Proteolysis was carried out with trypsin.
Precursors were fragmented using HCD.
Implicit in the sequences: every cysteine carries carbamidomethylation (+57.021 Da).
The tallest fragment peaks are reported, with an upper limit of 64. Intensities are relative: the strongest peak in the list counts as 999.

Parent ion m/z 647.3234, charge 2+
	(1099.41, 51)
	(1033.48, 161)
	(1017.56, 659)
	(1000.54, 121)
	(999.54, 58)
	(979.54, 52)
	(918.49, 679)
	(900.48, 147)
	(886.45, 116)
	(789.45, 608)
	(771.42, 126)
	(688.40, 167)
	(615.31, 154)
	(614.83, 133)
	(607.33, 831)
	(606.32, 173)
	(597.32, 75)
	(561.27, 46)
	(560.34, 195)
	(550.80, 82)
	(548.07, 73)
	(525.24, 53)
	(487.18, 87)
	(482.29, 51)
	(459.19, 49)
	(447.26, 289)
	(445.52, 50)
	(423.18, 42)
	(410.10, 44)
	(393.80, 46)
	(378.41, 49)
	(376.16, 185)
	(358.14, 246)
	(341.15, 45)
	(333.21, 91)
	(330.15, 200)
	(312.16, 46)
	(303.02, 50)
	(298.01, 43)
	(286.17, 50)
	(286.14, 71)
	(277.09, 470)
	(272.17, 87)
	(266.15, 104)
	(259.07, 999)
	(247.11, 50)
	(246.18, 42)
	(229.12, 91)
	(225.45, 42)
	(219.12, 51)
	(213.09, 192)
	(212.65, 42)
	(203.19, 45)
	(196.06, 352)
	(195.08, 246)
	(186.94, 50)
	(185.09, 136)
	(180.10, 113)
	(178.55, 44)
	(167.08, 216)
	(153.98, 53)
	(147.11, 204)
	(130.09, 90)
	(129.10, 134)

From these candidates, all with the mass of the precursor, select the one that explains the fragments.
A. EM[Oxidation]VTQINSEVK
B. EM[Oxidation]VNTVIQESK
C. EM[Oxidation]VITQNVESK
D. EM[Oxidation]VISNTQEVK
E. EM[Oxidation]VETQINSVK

EM[Oxidation]VETQINSVK, choice E. Matches (b and y ions) = 6 for A, 5 for B, 5 for C, 6 for D and 11 for E.

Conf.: very high, 99%
Fragment matches: [(147.11, "y1 +K"), (246.18, "y2 +V"), (333.21, "y3 +S"), (447.26, "y4 +N"), (560.34, "y5 +I"), (688.40, "y6 +Q"), (789.45, "y7 +T"), (918.49, "y8 +E"), (1017.56, "y9 +V"), (277.09, "b2 +EM[Oxidation]"), (376.16, "b3 +V"), (129.10, "y1-H2O"), (130.09, "y1-NH3"), (900.48, "y8-H2O"), (999.54, "y9-H2O"), (1000.54, "y9-NH3"), (213.09, "b2-CH4SO"), (259.07, "b2-H2O"), (312.16, "b3-CH4SO"), (358.14, "b3-H2O"), (487.18, "b4-H2O"), (219.12, "int M[Oxidation]V-CO"), (229.12, "int VE"), (247.11, "int M[Oxidation]V")]